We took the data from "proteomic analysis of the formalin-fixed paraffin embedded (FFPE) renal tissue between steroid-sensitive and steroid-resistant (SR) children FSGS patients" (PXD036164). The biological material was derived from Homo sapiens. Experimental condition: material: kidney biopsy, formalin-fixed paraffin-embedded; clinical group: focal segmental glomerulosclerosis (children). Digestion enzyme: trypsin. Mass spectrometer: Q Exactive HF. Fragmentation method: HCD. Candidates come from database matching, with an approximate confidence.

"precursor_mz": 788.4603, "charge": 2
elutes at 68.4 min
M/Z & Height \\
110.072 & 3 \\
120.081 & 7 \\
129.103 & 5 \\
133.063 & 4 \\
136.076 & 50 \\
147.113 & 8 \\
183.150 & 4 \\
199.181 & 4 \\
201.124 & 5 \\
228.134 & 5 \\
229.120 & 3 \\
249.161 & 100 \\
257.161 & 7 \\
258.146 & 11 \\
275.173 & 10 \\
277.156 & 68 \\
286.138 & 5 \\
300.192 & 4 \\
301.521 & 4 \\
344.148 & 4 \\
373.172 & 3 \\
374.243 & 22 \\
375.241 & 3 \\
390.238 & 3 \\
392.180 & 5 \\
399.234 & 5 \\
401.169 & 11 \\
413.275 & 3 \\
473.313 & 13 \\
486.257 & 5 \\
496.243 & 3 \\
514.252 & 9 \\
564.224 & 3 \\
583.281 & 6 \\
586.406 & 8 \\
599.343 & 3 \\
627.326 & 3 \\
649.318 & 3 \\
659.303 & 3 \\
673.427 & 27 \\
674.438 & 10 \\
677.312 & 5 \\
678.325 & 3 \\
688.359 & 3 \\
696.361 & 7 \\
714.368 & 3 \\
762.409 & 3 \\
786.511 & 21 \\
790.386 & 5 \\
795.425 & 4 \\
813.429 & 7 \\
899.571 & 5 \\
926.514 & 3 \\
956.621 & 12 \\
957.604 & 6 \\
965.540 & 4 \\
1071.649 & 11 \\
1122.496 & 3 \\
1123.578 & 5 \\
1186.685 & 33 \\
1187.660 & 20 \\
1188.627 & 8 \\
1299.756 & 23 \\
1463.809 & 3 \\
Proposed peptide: IYIDDGLISLVVQK, 0.99
Modified residues: none | Chemical formula: C73H122N16O22 | Monoisotopic mass: 1574.8920 Da | Share of listed intensity explained: 71% | Backbone bonds with an ion: 11 of 13 | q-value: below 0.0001 | Source protein: Pyruvate kinase PKLR (PKLR, P30613) | Precursor neutral mass: 1574.906 Da | Residues the ladder does not order: I1-Y2, S9-L10
Explained peaks: a2 at 249.161, b2 at 277.156, imm Y at 136.076, y11 at 1186.685, y6 at 673.427, y12 at 1299.756, y3 at 374.243, y7 at 786.511, y4 at 473.313, y9 at 956.621, y10 at 1071.649, y2-NH3 at 258.146, int. IDDG at 401.169, y2 at 275.173, y1 at 147.113, y2-H2O at 257.161, int. VQ at 228.134, y1-H2O at 129.103, int. IS at 201.124, b6 at 677.312, int. IDD at 344.148, int. SLV at 300.192, int. ID at 229.120, b3 at 390.238, b6-H2O at 659.303, int. ISLV at 413.275, a6 at 649.318